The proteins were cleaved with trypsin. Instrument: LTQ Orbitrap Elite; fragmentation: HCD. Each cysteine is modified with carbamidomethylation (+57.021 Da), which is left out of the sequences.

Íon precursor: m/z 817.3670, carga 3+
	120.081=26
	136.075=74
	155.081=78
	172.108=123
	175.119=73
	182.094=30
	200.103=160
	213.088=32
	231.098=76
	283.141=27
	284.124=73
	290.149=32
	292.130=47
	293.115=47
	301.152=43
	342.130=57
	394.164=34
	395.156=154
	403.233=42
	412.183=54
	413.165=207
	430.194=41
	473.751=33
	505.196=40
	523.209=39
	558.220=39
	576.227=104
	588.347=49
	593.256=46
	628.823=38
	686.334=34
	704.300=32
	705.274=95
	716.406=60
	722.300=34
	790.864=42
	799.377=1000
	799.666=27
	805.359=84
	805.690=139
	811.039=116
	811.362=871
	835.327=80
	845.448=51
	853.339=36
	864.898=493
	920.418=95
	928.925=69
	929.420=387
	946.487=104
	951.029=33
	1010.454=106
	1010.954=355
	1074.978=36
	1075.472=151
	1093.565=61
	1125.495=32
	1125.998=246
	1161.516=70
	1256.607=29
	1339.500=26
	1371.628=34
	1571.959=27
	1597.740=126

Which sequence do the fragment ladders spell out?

Precursor record: m/z 817.3670 | charge 3+ | neutral mass 2449.079 Da.

Reading the y ions from the C-terminus, with water plus a proton (19.018) as the start:
y1 175.119: +156.101 = R
y2 290.149: +115.030 = D
y3 403.233: +113.084 = L/I
y5 588.347: +185.114 = a gap consistent with G + K
y6 716.406: +128.059 = Q
y7 845.448: +129.042 = E
y8 946.487: +101.039 = T
y9 1093.565: +147.078 = F
y(n) 1597.740: +504.175 = a stretch of undetermined residues
The gap from the last y ion to the whole peptide (MH+) is 852.35, which corresponds to a stretch of undetermined residues

Reading the b ions from the N-terminus, with a proton (1.007) as the start:
b2 200.103: +199.096 = a gap consistent with A + Q
b3 301.152: +101.049 = T
b4 430.194: +129.042 = E
b5 593.256: +163.062 = Y
b6 722.300: +129.044 = a mass that would fit E
b7 853.339: +131.039 = M

Combined: (199.096 Da)TEY(129.044 Da)M(504.175 Da)FTEQ(185.114 Da)LDR. These steps give only the mass of each gap. I and L are not distinguished.

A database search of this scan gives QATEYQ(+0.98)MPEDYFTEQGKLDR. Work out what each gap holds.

The gap of 199.096 is QA, calculated 199.096.
The gap of 129.044 is Q(+0.98), calculated 129.043.
The gap of 504.175 is PEDY, calculated 504.186.
The gap of 185.114 is GK, calculated 185.116.
The whole peptide comes to 2449.074 Da, against 2449.079 measured.

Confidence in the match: confident
Fragment assignments:
120.081 → imm. F
136.075 → imm. Y
172.108 → a2
175.119 → y1
182.094 → b2-H2O
200.103 → b2
213.088 → int TE-H2O
231.098 → int TE
283.141 → b3-H2O
284.124 → b3-NH3
290.149 → y2
293.115 → int EY
301.152 → b3
342.130 → int PED
394.164 → int TEY
403.233 → y3
412.183 → b4-H2O
413.165 → b4-NH3
430.194 → b4
473.751 → y8^2+
505.196 → int PEDY
576.227 → b5-NH3
588.347 → y5
593.256 → b5
628.823 → y10^2+
686.334 → y11^2+
705.274 → b6-NH3
716.406 → y6
722.300 → b6
790.864 → y13-NH3^2+
799.377 → y13^2+
811.362 → p-H2O^3+
835.327 → b7-H2O
845.448 → y7
853.339 → b7
864.898 → y14^2+
920.418 → y15-H2O^2+
929.420 → y15^2+
946.487 → y8
1010.954 → y16^2+
1075.472 → y17^2+
1093.565 → y9
1125.998 → y18^2+
1161.516 → y19^2+
1597.740 → y13